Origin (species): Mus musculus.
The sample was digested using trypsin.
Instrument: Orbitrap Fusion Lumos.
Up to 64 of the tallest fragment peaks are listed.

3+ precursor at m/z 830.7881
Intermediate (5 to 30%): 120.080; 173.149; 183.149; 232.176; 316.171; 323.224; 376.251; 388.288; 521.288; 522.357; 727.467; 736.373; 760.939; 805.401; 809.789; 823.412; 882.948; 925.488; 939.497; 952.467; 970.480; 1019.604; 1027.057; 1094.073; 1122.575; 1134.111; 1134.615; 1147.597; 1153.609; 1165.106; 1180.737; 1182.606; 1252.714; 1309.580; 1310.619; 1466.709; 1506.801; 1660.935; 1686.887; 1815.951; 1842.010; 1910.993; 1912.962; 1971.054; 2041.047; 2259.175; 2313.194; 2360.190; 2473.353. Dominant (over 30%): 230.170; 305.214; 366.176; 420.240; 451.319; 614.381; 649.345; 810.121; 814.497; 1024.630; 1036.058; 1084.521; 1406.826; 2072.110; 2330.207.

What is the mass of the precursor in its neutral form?
It comes to 2489.342 Da, via (m/z − 1.00728) × 3.

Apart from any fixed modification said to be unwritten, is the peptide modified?
Yes, it is modified: a TMTpro tag on the N-terminus and a TMTpro tag on K16.

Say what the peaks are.
451.32: y1+ +K(+304.21), 614.38: y2+ +Y, 727.47: y3+ +L, 814.50: y4+ +S, 1024.63: y6+ +PI, 1180.74: y7+ +R, 1406.83: y9+ +PE, 760.94: y10++ +N, 1842.01: y13+ +SSF, 1036.06: y15++ +TQ, 420.24: b1+ +(+304.21)-D, 521.29: b2+ +T, 649.35: b3+ +Q, 736.37: b4+ +S, 823.41: b5+ +S, 970.48: b6+ +F, 1084.52: b7+ +N, 1310.62: b9+ +PE, 1466.71: b10+ +R, 1027.06: y15-H2O++, 805.40: b5-H2O+, 952.47: b6-H2O+, 120.08: Imm-F, 305.21: intact tag

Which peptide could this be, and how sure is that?
(+304.21)-DTQSSFNPERPISLYK(+304.21)
Probability correct: 99%
Close rivals: none close

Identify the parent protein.
1-phosphatidylinositol 4,5-bisphosphate phosphodiesterase delta-4 (Plcd4, Q8K3R3), residues 655 to 670.